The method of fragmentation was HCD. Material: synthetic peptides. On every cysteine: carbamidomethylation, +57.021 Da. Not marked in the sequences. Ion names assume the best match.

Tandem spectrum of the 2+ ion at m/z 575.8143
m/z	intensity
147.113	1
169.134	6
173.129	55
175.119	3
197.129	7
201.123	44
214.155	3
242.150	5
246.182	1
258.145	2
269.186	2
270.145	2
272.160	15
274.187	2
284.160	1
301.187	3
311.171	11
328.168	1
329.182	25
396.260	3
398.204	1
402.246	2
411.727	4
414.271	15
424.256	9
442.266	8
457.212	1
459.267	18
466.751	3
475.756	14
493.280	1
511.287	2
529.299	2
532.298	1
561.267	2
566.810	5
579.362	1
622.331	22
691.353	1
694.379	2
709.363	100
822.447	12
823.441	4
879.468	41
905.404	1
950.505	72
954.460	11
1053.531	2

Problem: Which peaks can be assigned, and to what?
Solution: 175.119 (y1 +R), 274.187 (y2 +V), 402.246 (y3 +Q), 459.267 (y4 +G), 622.331 (y5 +Y), 709.363 (y6 +S), 822.447 (y7 +I), 411.727 (y7 2+), 879.468 (y8 +G), 950.505 (y9 +A), 475.756 (y9 2+), 532.298 (y10 2+ +I), 201.123 (b2 +SI), 272.160 (b3 +A), 329.182 (b4 +G), 442.266 (b5 +I), 529.299 (b6 +S), 691.353 (y6-H2O), 466.751 (y9-H2O 2+), 311.171 (b4-H2O), 424.256 (b5-H2O), 511.287 (b6-H2O), 173.129 (a2), 301.187 (a4), 414.271 (a5), 566.810 (precursor-H2O 2+), 242.150 (internal-IAG), 258.145 (internal-GIS)

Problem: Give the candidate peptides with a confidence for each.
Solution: SIAGISYGQVR (0.99)

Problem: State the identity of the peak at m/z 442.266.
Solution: The peak at m/z 442.266 is b5: the first 5 residues (SIAGI), charge 1+.

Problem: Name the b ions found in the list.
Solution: b2, b3, b4, b5 and b6.